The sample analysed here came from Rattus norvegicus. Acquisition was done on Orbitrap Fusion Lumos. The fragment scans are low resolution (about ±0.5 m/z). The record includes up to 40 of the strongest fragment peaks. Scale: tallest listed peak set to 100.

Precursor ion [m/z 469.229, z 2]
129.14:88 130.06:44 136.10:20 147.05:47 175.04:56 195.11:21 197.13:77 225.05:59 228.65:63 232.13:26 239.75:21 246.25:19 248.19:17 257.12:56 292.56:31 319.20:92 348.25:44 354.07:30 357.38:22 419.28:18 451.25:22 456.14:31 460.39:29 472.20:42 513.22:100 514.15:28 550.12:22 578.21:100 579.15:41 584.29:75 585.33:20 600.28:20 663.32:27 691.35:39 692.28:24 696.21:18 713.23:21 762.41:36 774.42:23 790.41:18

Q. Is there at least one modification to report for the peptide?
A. Yes. Modification(s): cyclisation to pyroglutamate on the N-terminus.

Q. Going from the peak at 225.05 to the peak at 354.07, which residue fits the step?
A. The step is 129.02; glutamate (E) has residue mass 129.04 and matches it.

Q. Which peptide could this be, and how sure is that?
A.
1. (pyro)-QLEAGHSGR	0.99

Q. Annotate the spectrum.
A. 513.22 -> y5; 319.20 -> y3; 197.13 -> a2; 584.29 -> y6; 228.65 -> y4^2+; 225.05 -> b2; 175.04 -> y1; 257.12 -> y5^2+; 456.14 -> y4; 292.56 -> y6^2+; 354.07 -> b3; 460.39 -> precursor-H2O^2+; 514.15 -> y5 13C; 232.13 -> y2; 357.38 -> y7^2+; 713.23 -> y7; 585.33 -> y6 13C; 696.21 -> y7-NH3; 248.19 -> y5-H2O^2+

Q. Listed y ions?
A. y1, y2, y3, y4, y5, y6 and y7.

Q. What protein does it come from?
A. Dual serine/threonine and tyrosine protein kinase (Dstyk, Q6XUX2), residues 604 to 612.

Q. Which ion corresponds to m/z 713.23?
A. Peak at m/z 713.23, assigned y7: the last 7 residues (EAGHSGR), charge 1+.